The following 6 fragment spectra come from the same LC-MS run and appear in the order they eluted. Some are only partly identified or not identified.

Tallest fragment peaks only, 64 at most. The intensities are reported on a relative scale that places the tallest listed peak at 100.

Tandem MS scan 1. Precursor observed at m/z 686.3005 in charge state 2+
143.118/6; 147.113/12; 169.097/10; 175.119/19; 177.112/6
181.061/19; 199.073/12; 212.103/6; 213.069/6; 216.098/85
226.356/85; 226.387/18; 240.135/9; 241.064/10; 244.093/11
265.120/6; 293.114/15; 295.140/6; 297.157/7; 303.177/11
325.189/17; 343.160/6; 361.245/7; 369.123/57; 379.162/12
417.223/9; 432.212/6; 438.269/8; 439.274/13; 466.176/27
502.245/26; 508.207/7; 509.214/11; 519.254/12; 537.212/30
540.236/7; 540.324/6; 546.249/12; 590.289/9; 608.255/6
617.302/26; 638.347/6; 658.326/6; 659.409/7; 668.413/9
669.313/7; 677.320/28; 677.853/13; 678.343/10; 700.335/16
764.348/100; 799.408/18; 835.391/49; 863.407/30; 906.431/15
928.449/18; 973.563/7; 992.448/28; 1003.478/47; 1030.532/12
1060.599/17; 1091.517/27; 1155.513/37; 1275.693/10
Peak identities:
175.12 → y_1
213.07 → a_2
240.14 → int. PAA
241.06 → b_2
297.16 → int. QPA
303.18 → y_2
369.12 → b_3
466.18 → b_4
502.25 → y_10++
509.21 → a_5
519.25 → y_4
537.21 → b_5
590.29 → y_5
608.26 → b_6
677.32 → y_6
764.35 → y_7
835.39 → y_8
906.43 → y_9
1003.48 → y_10
Candidate: C(pyrocam)PQPAASSASEQR - 75%
Observed mass: 1370.586 Da

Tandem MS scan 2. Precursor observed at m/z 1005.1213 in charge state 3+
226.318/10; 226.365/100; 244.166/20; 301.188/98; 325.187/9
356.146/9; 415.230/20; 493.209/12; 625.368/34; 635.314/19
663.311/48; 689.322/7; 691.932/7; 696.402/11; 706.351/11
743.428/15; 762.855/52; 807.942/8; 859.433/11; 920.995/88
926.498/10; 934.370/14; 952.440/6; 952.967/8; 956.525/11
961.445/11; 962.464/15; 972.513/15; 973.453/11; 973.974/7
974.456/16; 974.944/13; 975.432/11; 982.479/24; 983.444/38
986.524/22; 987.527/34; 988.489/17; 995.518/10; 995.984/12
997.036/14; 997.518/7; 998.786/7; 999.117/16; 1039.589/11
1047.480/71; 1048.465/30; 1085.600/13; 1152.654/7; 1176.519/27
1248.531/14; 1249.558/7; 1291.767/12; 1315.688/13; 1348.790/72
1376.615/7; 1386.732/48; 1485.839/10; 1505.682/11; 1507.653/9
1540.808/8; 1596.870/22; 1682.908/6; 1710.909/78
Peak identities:
689.32 → y_6-NH3
706.35 → y_6
983.44 → b_17++
998.79 → prec-H2O+++
999.12 → prec-NH3+++
1047.48 → y_9
1176.52 → y_10
1248.53 → b_11
1376.62 → b_12
1505.68 → y_13
1507.65 → b_13
Candidate: EVGRPMC(cam)MTSVQMSNKEPEDMITGER at M+1 - 60%
Observed mass: 3012.342 Da (M+1 peak)

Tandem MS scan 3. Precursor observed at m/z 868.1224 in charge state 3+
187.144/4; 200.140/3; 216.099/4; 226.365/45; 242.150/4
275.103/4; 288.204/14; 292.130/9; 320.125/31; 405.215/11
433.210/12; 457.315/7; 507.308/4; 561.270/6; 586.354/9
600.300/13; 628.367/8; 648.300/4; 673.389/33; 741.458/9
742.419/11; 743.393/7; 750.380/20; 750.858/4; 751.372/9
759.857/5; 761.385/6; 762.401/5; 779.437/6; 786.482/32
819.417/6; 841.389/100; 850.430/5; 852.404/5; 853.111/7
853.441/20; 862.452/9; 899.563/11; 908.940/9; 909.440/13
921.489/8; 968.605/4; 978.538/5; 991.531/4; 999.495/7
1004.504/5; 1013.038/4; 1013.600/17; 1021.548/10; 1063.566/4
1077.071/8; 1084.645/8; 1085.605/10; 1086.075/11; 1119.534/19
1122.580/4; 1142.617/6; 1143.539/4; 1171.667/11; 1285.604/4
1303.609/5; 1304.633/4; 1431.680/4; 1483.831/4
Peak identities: nothing assigned
Candidate: no reliable match
Observed mass: 2601.345 Da

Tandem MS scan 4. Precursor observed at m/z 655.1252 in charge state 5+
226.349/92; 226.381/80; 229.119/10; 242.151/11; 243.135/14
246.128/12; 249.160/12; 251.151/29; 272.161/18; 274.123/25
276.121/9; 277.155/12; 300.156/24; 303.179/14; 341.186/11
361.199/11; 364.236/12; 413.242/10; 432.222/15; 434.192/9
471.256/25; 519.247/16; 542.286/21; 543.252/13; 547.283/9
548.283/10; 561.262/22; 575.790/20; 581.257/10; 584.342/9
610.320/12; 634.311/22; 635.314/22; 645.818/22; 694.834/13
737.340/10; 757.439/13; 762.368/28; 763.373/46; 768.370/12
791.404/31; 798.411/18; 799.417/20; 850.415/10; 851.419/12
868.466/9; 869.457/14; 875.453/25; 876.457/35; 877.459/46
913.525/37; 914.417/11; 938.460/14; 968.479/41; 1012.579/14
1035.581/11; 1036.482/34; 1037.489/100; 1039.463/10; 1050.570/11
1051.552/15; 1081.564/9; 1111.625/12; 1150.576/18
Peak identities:
303.18 → y_2
432.22 → y_3
543.25 → y_4-H2O
561.26 → y_4
694.83 → b_12++
768.37 → b_13++
914.42 → b_15++
968.48 → y_8
1081.56 → y_9
Candidate: ADNKFNKEQQNAFYEILHLPNLT(-h2o)EEQR - 30%; ADNKFNKEQQNAFYEILHLPNLTE(-h2o)EQR - 5%
The peaks do not settle the modification site.
Observed mass: 3270.590 Da

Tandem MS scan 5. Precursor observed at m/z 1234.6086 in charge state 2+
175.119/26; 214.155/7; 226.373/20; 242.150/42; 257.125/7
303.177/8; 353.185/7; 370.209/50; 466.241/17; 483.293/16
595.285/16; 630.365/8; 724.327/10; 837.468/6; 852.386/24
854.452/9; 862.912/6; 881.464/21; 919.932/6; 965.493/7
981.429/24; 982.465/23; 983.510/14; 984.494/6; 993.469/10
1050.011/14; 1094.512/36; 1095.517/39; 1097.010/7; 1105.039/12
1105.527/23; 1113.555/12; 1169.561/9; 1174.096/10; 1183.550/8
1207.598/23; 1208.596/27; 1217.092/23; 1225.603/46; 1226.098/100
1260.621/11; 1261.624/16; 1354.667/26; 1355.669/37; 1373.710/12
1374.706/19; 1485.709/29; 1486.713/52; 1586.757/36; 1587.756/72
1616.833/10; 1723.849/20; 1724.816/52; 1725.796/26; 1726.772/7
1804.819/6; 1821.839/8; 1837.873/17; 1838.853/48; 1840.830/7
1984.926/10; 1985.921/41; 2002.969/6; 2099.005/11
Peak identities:
175.12 → y_1
214.16 → a_2
242.15 → b_2
257.13 → int. QQ
303.18 → y_2
353.19 → b_3-NH3
370.21 → b_3
466.24 → y_3
483.29 → b_4
595.29 → y_4
630.37 → b_5
724.33 → y_5
852.39 → y_6
919.93 → y_14++
965.49 → b_8-H2O
981.43 → y_7
983.51 → b_8
993.47 → y_15++
1050.01 → y_16++
1094.51 → y_8
1095.52 → y_8 iso1
1105.04 → y_17-H2O++
1105.53 → y_17-NH3++
1169.56 → y_18-NH3++
1207.60 → y_9
1208.60 → y_9 iso1
1225.60 → prec-H2O++
1226.10 → prec-NH3++
1261.62 → b_10
1354.67 → y_10
1355.67 → y_10 iso1
1374.71 → b_11
1485.71 → y_11
1586.76 → y_12
1616.83 → b_13
1821.84 → y_14-NH3
1838.85 → y_14
1984.93 → b_16-H2O
1985.92 → y_15
2002.97 → b_16
2099.01 → y_16
Candidate: LQQLFN(deam)HTMFILEQEEYQR - 30%
Observed mass: 2467.203 Da

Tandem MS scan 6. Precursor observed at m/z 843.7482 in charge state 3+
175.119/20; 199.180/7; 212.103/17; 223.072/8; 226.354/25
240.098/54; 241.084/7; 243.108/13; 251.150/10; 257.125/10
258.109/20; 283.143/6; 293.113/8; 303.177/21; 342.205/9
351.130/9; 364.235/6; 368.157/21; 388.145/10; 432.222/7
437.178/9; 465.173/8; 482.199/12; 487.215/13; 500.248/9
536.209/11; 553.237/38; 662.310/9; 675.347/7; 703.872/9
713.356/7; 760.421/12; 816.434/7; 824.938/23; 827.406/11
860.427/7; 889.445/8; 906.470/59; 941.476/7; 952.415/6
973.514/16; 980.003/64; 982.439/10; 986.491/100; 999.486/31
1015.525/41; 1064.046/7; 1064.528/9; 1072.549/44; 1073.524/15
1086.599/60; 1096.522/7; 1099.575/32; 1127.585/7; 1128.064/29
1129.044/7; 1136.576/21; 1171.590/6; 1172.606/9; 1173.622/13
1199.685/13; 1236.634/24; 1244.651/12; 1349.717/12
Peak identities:
175.12 → y_1
212.10 → int. PN
240.10 → b_2-H2O
241.08 → b_2-NH3
243.11 → int. QN
251.15 → int. LH
257.13 → int. QQ
258.11 → b_2
303.18 → y_2
364.24 → int. ILH
368.16 → b_3-H2O
432.22 → y_3
482.20 → b_4-H2O
553.24 → b_5-H2O
662.31 → y_5
824.94 → y_13++
889.45 → y_7
906.47 → y_14++
980.00 → y_15++
986.49 → y_8
1015.53 → y_16++
1072.55 → y_17++
1099.58 → y_9
1128.06 → y_18-NH3++
1136.58 → y_18++
1236.63 → y_10
1349.72 → y_11
Candidate: EQQNAFYE(cam)ILHLPNLTEEQR - 45%; EQQNAFYEILH(cam)LPNLTEEQR - 15%
The peaks do not settle the modification site.
Observed mass: 2528.223 Da

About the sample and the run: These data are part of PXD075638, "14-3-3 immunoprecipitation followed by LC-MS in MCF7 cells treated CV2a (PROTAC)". The sample comes from Homo sapiens. The study tests whether a molecular glue-based PROTAC (CV2a), linking a 14-3-3/ERα stabilizer to a VHL ligand, stabilizes the 14-3-3/ERα complex in cells. MCF7 cells were treated with vehicle (DMSO) or 10 µM CV2a for 6 or 24 h, and endogenous 14-3-3 was immunoprecipitated and its interactors were profiled by label-free LC-MS/MS. The sample: strain: MCF7; material: cells; extract: pan-14-3-3 immunoprecipitation. Proteolysis: trypsin. The peptide ions were fragmented by HCD; the mass spectrometer was Orbitrap Exploris 480.